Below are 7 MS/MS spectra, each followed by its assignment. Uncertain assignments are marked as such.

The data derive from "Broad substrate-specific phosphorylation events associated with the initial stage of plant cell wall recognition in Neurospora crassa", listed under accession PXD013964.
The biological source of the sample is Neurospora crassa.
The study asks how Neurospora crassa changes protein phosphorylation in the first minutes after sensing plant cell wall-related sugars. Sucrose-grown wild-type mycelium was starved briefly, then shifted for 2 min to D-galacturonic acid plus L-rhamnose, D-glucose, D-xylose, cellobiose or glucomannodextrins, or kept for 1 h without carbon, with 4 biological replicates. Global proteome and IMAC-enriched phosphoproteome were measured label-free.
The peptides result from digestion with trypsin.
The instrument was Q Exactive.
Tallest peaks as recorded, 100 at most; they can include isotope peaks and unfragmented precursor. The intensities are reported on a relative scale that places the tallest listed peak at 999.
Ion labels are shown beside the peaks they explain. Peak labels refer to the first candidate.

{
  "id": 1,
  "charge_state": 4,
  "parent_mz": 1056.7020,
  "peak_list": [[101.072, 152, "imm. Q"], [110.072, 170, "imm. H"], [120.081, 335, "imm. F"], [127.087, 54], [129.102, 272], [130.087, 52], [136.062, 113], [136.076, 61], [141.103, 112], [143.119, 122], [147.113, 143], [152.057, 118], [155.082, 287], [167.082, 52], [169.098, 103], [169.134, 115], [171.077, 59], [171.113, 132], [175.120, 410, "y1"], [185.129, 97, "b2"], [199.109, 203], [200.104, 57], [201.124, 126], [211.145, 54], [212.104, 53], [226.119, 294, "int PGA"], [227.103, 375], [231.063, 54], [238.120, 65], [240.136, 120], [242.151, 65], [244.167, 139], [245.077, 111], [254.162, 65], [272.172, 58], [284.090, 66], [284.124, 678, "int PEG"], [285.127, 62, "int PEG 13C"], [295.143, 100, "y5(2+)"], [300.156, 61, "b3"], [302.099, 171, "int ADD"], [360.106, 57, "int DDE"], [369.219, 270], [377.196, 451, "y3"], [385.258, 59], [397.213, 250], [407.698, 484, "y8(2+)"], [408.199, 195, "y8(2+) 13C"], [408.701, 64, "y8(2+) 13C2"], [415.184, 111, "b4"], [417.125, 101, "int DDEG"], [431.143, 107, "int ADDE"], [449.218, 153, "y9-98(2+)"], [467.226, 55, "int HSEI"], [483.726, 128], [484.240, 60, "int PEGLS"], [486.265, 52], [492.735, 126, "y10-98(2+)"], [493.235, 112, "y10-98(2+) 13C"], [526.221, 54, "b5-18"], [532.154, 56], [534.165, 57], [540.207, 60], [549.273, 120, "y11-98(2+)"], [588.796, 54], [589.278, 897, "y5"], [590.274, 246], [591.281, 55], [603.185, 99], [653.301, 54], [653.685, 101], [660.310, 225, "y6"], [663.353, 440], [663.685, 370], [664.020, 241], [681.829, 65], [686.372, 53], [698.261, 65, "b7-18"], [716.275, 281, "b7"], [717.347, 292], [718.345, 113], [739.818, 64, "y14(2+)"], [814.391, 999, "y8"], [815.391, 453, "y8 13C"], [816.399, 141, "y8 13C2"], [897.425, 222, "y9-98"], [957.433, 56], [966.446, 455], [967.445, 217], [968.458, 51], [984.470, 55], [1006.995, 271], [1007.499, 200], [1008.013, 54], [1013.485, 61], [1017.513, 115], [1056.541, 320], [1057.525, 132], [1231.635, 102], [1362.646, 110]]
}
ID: IADDEGDIQMGDDDLQFNVADHSEIPEGLST(+79.97)PGAPDMAR picked at isotope +2
ID confidence: 0.90
Formula: C172H266N47O71PS2; Cleavages seen: 10 of 38

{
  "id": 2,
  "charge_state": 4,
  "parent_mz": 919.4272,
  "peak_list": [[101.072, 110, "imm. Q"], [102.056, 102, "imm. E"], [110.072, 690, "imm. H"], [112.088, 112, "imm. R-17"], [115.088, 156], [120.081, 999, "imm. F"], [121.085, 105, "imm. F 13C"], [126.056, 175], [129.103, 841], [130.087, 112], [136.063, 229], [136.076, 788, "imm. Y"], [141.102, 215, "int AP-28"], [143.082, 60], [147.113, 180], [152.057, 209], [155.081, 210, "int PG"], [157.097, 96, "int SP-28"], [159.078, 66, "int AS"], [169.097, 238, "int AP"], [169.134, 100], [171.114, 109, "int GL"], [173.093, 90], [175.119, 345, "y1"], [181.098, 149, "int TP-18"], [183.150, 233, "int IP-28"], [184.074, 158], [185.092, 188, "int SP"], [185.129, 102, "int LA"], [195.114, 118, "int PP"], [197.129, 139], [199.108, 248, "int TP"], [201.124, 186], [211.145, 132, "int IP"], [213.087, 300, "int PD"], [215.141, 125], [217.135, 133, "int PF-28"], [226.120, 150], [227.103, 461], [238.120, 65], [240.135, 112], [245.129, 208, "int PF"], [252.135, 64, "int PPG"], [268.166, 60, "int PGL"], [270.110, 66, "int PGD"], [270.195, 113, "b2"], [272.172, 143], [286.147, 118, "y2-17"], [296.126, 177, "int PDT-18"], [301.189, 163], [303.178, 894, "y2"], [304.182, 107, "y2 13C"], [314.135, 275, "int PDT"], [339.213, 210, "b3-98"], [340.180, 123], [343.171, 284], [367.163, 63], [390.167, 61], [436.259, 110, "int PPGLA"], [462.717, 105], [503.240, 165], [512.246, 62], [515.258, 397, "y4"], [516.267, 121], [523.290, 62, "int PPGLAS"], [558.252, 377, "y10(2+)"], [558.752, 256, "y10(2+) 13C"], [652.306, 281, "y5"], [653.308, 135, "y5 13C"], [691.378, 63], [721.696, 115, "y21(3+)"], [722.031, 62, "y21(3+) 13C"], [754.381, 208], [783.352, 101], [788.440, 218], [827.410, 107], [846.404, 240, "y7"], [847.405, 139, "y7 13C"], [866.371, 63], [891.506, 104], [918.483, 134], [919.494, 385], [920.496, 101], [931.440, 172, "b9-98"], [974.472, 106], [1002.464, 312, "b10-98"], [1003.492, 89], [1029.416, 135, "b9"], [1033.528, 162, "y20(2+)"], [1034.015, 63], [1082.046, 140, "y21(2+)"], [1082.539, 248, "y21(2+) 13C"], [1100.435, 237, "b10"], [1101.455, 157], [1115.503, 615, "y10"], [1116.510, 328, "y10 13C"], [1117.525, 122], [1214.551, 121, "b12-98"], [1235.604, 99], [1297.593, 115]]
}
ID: RLS(+79.97)GEGEGYAPDTPPPGLASPAPFIPGDGHHPDQR picked at isotope +2
ID confidence: 0.90
Formula: C158H235N46O54P; Cleavages seen: 11 of 34

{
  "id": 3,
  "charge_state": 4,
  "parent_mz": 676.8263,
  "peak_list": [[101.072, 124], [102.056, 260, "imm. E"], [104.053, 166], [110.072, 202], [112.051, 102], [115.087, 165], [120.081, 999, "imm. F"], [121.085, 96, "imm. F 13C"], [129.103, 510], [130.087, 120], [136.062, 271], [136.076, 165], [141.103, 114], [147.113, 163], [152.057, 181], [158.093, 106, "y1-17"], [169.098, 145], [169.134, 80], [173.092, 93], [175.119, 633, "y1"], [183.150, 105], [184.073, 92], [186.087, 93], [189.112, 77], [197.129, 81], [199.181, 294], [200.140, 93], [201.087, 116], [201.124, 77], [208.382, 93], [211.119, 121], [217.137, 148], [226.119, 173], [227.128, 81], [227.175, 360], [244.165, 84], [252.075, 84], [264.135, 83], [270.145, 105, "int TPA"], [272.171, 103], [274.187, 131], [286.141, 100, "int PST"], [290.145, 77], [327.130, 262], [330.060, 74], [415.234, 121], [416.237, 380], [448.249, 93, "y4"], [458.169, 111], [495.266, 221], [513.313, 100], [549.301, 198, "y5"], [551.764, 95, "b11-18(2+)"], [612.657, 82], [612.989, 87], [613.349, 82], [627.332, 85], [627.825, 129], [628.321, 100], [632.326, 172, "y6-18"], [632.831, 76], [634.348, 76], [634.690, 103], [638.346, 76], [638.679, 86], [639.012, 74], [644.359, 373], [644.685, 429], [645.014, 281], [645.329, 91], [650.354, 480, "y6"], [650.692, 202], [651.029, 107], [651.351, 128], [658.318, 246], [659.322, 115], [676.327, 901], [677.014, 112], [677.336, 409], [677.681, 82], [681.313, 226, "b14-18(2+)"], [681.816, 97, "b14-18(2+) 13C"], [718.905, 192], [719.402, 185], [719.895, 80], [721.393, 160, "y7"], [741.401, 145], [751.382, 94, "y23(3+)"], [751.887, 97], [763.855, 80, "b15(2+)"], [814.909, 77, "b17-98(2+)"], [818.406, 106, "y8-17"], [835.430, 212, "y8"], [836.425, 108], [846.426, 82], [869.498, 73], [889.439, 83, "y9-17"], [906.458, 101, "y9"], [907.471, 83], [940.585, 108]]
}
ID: S(+79.97)GRASKPSTPATGTFAEAANATTTTAR picked at isotope +1
ID confidence: 0.40
Could also be: SGRASKPST(+79.97)PATGTFAEAANATTTTAR picked at isotope +1 (confidence 0.25); SGRAS(+79.97)KPSTPATGTFAEAANATTTTAR picked at isotope +1 (confidence 0.15); SGRASKPS(+79.97)TPATGTFAEAANATTTTAR picked at isotope +1 (confidence 0.10)

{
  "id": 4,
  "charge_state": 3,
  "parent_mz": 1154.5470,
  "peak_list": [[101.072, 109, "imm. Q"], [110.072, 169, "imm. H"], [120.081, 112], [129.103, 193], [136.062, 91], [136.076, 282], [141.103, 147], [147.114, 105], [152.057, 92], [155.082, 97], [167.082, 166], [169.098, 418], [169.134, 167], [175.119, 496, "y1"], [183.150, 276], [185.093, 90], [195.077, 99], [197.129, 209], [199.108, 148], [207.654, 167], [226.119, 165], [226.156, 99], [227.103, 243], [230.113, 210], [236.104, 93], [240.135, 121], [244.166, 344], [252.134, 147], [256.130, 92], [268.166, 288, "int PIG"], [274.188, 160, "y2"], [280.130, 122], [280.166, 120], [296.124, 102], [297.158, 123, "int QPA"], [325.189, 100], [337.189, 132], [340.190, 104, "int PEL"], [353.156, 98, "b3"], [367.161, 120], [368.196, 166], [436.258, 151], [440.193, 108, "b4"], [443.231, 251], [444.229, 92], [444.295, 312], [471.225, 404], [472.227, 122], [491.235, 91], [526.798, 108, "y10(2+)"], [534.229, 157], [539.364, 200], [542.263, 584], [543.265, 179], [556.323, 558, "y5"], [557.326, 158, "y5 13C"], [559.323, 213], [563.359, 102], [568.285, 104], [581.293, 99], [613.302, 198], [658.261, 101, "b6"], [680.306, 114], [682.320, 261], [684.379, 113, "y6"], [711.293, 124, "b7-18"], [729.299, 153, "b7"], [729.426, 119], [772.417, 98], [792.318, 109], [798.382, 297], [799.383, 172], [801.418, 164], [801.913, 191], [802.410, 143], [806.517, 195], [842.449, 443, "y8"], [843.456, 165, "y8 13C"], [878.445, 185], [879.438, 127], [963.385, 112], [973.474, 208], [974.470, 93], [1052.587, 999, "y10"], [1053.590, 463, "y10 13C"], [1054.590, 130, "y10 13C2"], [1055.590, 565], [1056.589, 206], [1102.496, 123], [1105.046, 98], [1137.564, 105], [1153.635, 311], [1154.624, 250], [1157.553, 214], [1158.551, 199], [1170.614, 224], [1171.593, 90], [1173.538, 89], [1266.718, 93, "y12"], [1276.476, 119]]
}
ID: SQHSMSAIGSGQASGTGSVAS(+79.97)PELTPIGTQPANVR picked at isotope +1
ID confidence: 0.50
Could also be: SQHSMSAIGS(+79.97)GQASGTGSVASPELTPIGTQPANVR picked at isotope +1 (confidence 0.15); SQHSMSAIGSGQAS(+79.97)GTGSVASPELTPIGTQPANVR picked at isotope +1 (confidence 0.15)

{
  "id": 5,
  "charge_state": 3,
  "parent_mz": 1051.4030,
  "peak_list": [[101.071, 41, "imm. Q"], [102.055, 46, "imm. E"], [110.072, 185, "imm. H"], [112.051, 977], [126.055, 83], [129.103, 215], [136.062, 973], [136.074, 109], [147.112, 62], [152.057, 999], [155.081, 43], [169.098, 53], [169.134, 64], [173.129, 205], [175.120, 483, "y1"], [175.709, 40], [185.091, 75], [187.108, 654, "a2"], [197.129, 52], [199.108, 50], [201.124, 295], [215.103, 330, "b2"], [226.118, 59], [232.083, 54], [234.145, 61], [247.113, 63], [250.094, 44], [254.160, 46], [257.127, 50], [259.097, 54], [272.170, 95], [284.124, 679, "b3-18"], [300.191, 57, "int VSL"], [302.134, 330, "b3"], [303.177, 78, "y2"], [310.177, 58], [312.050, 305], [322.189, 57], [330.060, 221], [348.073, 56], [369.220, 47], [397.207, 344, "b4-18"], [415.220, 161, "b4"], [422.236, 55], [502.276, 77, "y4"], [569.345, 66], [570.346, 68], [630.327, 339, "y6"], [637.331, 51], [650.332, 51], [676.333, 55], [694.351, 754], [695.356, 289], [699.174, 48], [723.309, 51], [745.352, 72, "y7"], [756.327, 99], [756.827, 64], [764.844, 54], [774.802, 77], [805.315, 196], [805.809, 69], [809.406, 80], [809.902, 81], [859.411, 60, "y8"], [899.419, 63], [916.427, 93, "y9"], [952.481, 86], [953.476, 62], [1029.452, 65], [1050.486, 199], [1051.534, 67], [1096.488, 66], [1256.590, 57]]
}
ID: DVSLVADT(+79.97)PAHNSES(+79.97)QES(+79.97)EGNDGAAQQR
ID confidence: 0.40
Could also be: DVSLVADT(+79.97)PAHNS(+79.97)ESQES(+79.97)EGNDGAAQQR (confidence 0.30); DVSLVADT(+79.97)PAHNS(+79.97)ES(+79.97)QESEGNDGAAQQR (confidence 0.10); DVSLVADTPAHNS(+79.97)ES(+79.97)QES(+79.97)EGNDGAAQQR (confidence 0.10)

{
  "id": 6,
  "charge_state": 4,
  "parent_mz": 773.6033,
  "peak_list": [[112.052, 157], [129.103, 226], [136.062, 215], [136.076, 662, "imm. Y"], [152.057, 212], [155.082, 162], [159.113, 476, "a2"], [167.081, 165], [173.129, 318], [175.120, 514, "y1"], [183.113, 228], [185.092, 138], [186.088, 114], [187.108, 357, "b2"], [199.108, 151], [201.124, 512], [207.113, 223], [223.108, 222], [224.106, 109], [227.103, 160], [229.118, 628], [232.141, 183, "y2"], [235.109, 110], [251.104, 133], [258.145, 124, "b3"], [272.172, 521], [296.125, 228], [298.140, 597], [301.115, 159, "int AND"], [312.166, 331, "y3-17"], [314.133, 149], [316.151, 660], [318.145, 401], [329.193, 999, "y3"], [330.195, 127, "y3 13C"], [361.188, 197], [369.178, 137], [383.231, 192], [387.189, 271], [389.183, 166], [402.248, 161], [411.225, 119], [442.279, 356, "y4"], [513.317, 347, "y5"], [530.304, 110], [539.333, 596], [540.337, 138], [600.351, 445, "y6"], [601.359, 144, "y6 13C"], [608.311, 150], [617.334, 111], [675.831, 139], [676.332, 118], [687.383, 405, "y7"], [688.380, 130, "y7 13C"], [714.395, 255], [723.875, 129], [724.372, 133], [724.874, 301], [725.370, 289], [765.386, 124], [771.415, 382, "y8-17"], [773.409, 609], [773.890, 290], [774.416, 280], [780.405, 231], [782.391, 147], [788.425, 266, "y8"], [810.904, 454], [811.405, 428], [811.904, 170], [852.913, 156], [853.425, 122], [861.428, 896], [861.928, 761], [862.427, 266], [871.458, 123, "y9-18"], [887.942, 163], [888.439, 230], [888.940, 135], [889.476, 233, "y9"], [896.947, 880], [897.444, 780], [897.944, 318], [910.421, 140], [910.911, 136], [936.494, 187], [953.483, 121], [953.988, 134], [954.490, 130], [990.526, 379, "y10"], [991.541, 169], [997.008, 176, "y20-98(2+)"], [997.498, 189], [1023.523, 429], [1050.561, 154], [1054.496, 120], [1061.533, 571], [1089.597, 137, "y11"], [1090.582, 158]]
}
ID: SVANDLNGNDAVSYSTS(+79.97)PEVTTTSSALPGR picked at isotope +1
ID confidence: 0.45
Could also be: SVANDLNGNDAVS(+79.97)YSTSPEVTTTSSALPGR picked at isotope +1 (confidence 0.20); SVANDLNGNDAVSYS(+79.97)TSPEVTTTSSALPGR picked at isotope +1 (confidence 0.15); SVANDLNGNDAVSYST(+79.97)SPEVTTTSSALPGR picked at isotope +1 (confidence 0.10)

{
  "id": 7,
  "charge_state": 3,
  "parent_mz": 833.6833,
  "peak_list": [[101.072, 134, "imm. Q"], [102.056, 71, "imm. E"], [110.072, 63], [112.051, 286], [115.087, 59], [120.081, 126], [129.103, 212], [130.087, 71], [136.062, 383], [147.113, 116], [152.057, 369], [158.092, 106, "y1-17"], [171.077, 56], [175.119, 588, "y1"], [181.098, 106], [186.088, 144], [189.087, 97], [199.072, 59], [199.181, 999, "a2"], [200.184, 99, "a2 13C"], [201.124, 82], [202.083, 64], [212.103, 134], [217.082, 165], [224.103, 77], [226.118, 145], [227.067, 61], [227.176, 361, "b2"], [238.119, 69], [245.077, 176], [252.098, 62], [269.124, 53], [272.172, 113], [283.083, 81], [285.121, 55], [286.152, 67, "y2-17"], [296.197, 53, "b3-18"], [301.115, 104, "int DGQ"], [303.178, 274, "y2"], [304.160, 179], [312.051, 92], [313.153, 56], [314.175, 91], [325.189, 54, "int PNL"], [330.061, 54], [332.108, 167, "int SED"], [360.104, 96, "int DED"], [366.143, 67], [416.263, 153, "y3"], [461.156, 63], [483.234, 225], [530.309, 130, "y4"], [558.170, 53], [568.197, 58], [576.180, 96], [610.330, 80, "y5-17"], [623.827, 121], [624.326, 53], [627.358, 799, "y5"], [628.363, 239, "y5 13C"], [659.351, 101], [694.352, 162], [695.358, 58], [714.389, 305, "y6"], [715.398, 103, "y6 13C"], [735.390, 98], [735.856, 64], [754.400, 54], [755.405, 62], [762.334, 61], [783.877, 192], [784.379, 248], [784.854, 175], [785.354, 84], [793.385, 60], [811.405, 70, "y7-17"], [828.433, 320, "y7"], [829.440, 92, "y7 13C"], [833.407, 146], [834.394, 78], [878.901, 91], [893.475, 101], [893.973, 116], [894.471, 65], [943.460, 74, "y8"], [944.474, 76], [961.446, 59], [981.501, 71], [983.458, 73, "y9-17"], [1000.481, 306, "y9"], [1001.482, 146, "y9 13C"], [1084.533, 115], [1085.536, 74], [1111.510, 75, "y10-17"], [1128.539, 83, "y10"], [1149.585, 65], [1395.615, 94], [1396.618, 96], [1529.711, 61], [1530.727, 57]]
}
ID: LLSEDEDGQT(+79.97)SDQGDNSPNLQR picked at isotope +1
ID confidence: 0.40
Could also be: LLSEDEDGQTS(+79.97)DQGDNSPNLQR picked at isotope +1 (confidence 0.40); LLS(+79.97)EDEDGQTSDQGDNSPNLQR picked at isotope +1 (confidence 0.15)